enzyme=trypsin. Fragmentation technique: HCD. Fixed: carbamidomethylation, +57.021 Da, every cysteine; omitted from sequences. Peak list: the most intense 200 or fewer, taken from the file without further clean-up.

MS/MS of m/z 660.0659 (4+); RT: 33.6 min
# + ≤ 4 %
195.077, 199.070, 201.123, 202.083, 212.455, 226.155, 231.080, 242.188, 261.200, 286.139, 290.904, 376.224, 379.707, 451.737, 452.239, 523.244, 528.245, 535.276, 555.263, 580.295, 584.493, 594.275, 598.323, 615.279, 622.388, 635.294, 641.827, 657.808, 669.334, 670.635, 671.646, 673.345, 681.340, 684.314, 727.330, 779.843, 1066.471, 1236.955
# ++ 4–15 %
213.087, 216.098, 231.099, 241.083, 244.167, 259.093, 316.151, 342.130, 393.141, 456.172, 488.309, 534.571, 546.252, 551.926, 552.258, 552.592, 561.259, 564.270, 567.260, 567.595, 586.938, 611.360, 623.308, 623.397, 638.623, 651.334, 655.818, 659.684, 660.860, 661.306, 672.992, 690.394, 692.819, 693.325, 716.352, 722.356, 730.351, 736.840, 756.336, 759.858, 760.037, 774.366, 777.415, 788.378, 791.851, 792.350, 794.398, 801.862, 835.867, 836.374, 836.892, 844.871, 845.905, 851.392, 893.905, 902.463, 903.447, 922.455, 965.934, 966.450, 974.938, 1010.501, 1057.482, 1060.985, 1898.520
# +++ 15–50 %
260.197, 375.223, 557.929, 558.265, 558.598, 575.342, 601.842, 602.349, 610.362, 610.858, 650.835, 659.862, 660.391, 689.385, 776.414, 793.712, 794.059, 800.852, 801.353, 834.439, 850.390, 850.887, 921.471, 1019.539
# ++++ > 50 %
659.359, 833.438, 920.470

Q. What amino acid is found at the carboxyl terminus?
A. K, lysine.

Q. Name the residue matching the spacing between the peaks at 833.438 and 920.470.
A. Here the gap is 87.032, a match for serine (S) with its residue mass of 87.032.

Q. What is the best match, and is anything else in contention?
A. EETNFSHRTGKDSEVSGSNSLDLK
Estimated probability: 0.99

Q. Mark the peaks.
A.
201.123	int. SL
202.083	int. SN
216.098	int. TN
231.099	a2
241.083	b2-H2O
242.188	y2-H2O
259.093	b2
260.197	y2
261.200	y2 isotope
316.151	int. SEV
342.130	b3-H2O
375.223	y3
376.224	y3 isotope
379.707	y7-H2O++
451.737	y9-H2O++
452.239	int. HRTG
456.172	b4-H2O
488.309	y4
575.342	y5
635.294	b11-H2O++
655.818	precursor-NH3++++
689.385	y6
690.394	y6 isotope
692.819	b12-H2O++
693.325	b12-H2O++ isotope
760.037	y21+++
776.414	y7
777.415	y7 isotope
800.852	b14-H2O++
801.353	b14-H2O++ isotope
833.438	y8
834.439	y8 isotope
850.390	b15-H2O++
850.887	b15-NH3++
851.392	b15-NH3++ isotope
893.905	b16-H2O++
902.463	y9-H2O
903.447	y9-NH3
920.470	y9
921.471	y9 isotope
965.934	b18-H2O++
974.938	b18++
1019.539	y10
1066.471	b20-H2O++

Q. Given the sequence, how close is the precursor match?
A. The theoretical m/z is 660.0651, which gives an error of +1.2 ppm.

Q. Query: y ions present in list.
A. y2, y3, y4, y5, y6, y7, y8, y9, y10 and y21.

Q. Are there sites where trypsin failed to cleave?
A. The peptide has 2, after R8 and K11.

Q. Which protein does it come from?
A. Zinc finger protein 445 (ZNF445, P59923), residues 376 to 399.